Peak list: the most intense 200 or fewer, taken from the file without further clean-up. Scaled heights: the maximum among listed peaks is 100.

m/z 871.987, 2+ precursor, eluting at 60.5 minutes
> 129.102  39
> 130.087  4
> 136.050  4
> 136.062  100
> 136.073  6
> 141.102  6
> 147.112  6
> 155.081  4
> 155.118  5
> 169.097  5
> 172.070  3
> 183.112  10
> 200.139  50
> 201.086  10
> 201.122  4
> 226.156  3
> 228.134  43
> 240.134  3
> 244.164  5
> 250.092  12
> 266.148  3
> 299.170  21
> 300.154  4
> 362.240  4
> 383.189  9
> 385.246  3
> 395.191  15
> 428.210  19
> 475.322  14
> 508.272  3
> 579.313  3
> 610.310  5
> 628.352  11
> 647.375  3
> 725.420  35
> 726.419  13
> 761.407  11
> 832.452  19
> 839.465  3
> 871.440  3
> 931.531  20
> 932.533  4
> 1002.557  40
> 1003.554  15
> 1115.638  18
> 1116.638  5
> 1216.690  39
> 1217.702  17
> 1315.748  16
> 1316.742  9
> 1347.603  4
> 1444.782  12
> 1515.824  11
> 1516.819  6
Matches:
1. NIAEVTIAVANGDLSKK, probability 0.99
PTMs: none; Monoisotopic mass: 1741.9574 Da; Matched intensity: 65%; Backbone bonds with an ion: 13 of 16; Protein match: histidine kinase (HYPDE_29688, N0B5V2); Residues: 212-228
What each peak is: y1-H2O+ at 129.102 | y1-NH3+ at 130.087 | y1+ at 147.112 | NG internal at 172.070 | VT-H2O internal at 183.112 | a2+ at 200.139 | AE internal at 201.086 | VT internal at 201.122 | b2+ at 228.134 | b3+ at 299.170 | AEV internal at 300.154 | y3+ at 362.240 | VTIA internal at 385.246 | b4+ at 428.210 | y4+ at 475.322 | b6-H2O+ at 610.310 | y6+ at 647.375 | y7+ at 761.407 | y8+ at 832.452 | y9+ at 931.531 | y9+ 13C at 932.533 | y10+ at 1002.557 | y10+ 13C at 1003.554 | y11+ at 1115.638 | y11+ 13C at 1116.638 | y12+ at 1216.690 | y12+ 13C at 1217.702 | y13+ at 1315.748 | y13+ 13C at 1316.742 | y14+ at 1444.782 | y15+ at 1515.824 | y15+ 13C at 1516.819

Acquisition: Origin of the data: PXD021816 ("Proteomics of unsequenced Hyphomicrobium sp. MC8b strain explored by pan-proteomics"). organism=Hyphomicrobium sp. MC8b. The sample: strain: MC8b; material: cells; medium: mineral minimal medium; time: exponential phase; genome: PRJEB40967. Proteolysis was carried out with trypsin. The measurements were made on Q Exactive HF.